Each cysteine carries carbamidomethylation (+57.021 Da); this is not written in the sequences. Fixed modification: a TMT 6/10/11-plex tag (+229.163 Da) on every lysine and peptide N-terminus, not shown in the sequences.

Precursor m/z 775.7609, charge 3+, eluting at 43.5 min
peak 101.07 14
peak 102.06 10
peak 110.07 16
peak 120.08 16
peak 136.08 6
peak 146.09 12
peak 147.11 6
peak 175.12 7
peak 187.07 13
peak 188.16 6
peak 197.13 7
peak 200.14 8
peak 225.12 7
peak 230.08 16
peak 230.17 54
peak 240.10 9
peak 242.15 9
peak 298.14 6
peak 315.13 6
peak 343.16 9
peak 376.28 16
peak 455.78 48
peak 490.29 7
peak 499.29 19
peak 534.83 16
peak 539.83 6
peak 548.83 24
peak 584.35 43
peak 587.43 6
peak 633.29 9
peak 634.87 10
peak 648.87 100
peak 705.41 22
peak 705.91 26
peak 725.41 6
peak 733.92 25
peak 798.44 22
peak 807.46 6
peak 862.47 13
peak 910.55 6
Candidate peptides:
1) KHADSVAELGEQIDNLQ (0.90)
Elemental formula: C94[13C]8H167N25[15N]2O34
Mass error: +9.9 ppm
Share of listed intensity explained: 78%
Bonds covered: 10 of 16
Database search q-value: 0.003
Observed mass: 2324.261 Da
Residues the ladder does not order: H2-D4, I13-Q17
Peaks accounted for: 587.43 [b1] | 910.55 [b4] | 455.78 [b4^2] | 499.29 [b5^2] | 548.83 [b6^2] | 584.35 [b7^2] | 648.87 [b8^2] | 705.41 [b9^2] | 733.92 [b10^2] | 798.44 [b11^2] | 862.47 [b12^2] | 242.15 [y2-H2O] | 490.29 [b5-H2O^2] | 539.83 [b6-H2O^2] | 725.41 [b10-NH3^2] | 187.07 [int(AD)] | 230.08 [int(DN)] | 315.13 [int(GEQ)] | 343.16 [int(IDN)] | 101.07 [immonium Q] | 102.06 [immonium E] | 110.07 [immonium H] | 230.17 [intact tag] | 705.91 [b9^2+i]

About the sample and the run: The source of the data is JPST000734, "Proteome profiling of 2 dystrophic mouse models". Sampled organism(s): Mus musculus. The sample: strain: C57BL/6 background; material: tibialis anterior muscle; health: mixed: healthy and Duchenne muscular dystrophy models; multiplexed genotypes: wild type, mdx, mdx52 (3 mice each); fraction: IEF fraction 68. Digestion: trypsin. Fragmentation: HCD; instrument: Q Exactive.